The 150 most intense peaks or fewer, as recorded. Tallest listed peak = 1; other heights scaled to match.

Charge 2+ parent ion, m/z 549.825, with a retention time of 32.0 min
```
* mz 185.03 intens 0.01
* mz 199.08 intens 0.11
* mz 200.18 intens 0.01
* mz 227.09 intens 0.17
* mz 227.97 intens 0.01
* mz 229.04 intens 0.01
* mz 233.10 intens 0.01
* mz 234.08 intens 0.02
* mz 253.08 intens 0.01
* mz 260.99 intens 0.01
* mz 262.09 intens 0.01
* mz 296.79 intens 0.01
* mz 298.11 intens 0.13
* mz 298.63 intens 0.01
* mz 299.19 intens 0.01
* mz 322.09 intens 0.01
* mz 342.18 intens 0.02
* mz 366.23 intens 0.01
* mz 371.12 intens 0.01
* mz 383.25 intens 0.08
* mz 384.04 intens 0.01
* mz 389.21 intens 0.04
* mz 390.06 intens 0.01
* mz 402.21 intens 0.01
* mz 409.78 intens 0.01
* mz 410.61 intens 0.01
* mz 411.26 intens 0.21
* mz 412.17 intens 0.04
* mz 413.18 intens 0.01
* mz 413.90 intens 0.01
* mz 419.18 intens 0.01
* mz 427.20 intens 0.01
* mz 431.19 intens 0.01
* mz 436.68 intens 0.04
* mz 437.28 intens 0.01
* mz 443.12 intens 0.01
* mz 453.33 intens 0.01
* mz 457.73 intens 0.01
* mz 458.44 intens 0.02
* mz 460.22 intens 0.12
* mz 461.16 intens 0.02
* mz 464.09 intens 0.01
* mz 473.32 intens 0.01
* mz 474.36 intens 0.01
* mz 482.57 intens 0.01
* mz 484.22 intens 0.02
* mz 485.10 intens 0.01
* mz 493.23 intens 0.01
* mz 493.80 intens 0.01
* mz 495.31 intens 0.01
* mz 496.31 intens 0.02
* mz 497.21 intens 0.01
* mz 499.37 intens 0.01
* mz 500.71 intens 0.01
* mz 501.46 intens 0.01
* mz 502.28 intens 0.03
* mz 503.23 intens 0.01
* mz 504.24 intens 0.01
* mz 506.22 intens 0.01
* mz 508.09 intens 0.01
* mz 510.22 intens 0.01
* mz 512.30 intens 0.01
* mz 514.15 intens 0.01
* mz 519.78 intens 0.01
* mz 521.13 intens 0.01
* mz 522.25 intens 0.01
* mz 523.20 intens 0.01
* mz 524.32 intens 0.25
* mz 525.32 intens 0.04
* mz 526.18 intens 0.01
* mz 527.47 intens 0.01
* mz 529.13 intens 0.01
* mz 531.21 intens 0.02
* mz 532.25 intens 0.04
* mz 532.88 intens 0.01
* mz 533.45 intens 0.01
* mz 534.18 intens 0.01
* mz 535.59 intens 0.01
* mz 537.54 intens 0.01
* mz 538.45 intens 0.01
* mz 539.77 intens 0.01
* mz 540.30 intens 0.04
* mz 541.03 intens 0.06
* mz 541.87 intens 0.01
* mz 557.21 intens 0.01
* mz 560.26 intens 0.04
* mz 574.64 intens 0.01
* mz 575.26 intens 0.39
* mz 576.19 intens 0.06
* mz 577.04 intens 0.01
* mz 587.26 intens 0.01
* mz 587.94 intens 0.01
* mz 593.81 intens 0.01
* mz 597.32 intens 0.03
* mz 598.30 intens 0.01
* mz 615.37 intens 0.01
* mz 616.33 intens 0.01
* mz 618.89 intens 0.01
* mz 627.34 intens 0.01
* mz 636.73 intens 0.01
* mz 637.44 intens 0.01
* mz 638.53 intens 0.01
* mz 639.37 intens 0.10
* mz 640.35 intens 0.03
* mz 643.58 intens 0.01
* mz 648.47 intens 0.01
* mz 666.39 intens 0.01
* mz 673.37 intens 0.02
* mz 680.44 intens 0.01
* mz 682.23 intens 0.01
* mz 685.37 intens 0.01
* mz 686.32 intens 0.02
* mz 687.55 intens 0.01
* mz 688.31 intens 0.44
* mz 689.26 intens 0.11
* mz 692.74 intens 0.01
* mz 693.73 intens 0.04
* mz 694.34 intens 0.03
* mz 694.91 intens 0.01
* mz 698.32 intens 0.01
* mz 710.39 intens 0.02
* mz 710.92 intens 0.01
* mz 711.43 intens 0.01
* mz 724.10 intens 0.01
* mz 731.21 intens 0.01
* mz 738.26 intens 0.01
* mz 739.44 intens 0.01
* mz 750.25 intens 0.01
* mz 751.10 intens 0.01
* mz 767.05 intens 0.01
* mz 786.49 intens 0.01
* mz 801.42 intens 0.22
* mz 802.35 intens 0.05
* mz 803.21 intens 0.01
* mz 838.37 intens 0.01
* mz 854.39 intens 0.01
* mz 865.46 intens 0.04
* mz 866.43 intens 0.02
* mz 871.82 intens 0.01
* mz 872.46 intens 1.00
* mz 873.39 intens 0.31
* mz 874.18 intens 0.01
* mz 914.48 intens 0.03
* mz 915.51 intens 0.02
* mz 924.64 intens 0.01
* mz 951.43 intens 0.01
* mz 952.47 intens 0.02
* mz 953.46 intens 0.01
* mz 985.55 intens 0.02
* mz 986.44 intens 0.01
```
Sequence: IIALLDPESK
Probability correct: 99%
Competing matches: none found
Modifications: none
Chemical formula: C50H87N11O16
Monoisotopic mass: 1097.6332 Da
Intensity explained: 76%
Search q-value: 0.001
Precursor neutral mass: 1097.635 Da
Termini: one end was not made by the enzyme
Residues whose order the peaks leave open: P7-E8
Peak labels: 460.22 y4, 575.26 y5 +D, 688.31 y6 +L, 801.42 y7 +L, 872.46 y8 +A, 436.68 y8++, 227.09 b2 +II, 298.11 b3 +A, 411.26 b4 +L, 524.32 b5 +L, 639.37 b6 +D, 865.46 b8 +PE, 952.47 b9 +S, 199.08 a2, 383.25 a4, 412.17 b4 13C, 461.16 y4 13C, 525.32 b5 13C, 576.19 y5 13C, 640.35 b6 13C, 689.26 y6 13C, 802.35 y7 13C, 866.43 b8 13C, 873.39 y8 13C, 953.46 b9 13C

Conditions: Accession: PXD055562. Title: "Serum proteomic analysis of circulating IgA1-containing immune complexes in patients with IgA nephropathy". The study asks which serum proteins travel with IgA1 in circulating immune complexes in IgA nephropathy. Serum IgA1 from patients and healthy controls was purified and separated by size exclusion chromatography into three molecular forms: immune complexes, polymeric IgA1 and monomeric IgA1. Each form was proteolytically digested and its proteome profiled by LC-MS. The sample: organism: Homo sapiens; material: blood serum; extract: polymeric IgA1 fraction. Protease: trypsin. Instrument for these spectra: LTQ Orbitrap Velos. Fragment masses are of low resolution, good to about 0.5 m/z.